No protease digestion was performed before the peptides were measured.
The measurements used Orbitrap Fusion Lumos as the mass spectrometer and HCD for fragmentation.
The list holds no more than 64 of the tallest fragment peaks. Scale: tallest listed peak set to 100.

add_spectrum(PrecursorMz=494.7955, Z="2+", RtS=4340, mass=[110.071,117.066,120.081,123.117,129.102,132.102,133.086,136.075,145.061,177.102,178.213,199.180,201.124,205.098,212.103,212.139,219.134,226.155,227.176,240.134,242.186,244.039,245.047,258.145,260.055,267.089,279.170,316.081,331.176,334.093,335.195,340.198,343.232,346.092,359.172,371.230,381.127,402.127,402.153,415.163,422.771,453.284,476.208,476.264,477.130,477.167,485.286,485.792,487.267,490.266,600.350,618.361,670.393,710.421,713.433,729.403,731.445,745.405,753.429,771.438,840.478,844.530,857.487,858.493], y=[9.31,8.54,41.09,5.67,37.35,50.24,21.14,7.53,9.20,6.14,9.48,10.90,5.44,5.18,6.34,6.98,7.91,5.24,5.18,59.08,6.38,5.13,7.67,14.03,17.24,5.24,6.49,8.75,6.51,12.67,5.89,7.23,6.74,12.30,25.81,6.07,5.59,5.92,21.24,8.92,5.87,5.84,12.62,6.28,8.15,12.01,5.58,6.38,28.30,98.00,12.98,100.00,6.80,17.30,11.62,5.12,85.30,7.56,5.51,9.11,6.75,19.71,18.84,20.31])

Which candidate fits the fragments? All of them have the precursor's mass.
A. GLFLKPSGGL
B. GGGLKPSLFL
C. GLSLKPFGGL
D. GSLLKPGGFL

D, peptide GSLLKPGGFL. b and y ion matches: 2 for A, 4 for B, 7 for C and 12 for D.

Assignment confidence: almost certain
Assignments: 618.361 -> y6, 490.266 -> y5, 731.445 -> y7, 240.134 -> b3-18, 132.102 -> y1, 120.081 -> Imm-F, 359.172 -> PGGF internal, 858.493 -> b9+i, 844.530 -> y8, 857.487 -> b9, 710.421 -> b8, 258.145 -> b3, 199.180 -> LL-28 internal, 145.061 -> b2, 117.066 -> a2, 340.198 -> KPGG internal, 343.232 -> a4, 279.170 -> y2, 242.186 -> LK internal, 485.792 -> parent-18^2, 212.103 -> PGG internal, 177.102 -> GF-28 internal, 371.230 -> b4, 422.771 -> y8^2, 201.124 -> SL internal, 226.155 -> KP internal, 205.098 -> GF internal, 227.176 -> LL internal